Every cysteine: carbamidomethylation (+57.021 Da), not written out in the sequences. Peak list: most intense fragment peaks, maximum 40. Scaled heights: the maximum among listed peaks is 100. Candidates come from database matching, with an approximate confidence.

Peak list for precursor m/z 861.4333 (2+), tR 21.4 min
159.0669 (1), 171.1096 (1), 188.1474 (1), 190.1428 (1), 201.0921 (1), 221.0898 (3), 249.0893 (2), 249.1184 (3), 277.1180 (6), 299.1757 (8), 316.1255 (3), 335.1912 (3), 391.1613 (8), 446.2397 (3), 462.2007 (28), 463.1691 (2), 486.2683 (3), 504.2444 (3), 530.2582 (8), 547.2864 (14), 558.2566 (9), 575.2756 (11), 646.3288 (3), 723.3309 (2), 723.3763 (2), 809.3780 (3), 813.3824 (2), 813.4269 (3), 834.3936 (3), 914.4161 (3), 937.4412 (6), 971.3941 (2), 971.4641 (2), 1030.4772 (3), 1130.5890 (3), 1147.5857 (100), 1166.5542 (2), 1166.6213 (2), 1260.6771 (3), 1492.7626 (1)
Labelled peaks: 335.1912 y3; 937.4412 y9; 1147.5857 y11; 1260.6771 y12; 723.3763 y14(2+); 277.1180 b2; 391.1613 b3; 462.2007 b4; 575.2756 b5; 558.2566 b5-NH3; 249.1184 a2; 547.2864 a5
Best hit: FENAIPISSGEELTSK, possible; or FENAIPLSSGEELTSK, possible
The I/L forms fit the peaks equally well.
Observed mass: 1720.852 Da

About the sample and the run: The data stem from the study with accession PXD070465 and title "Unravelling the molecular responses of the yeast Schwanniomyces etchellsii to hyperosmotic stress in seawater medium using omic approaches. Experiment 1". Recorded for this sample: organism: Schwanniomyces etchellsii; strain: CECT 11406; material: yeast cells. Digestion: trypsin. Source instrument: TripleTOF 6600+.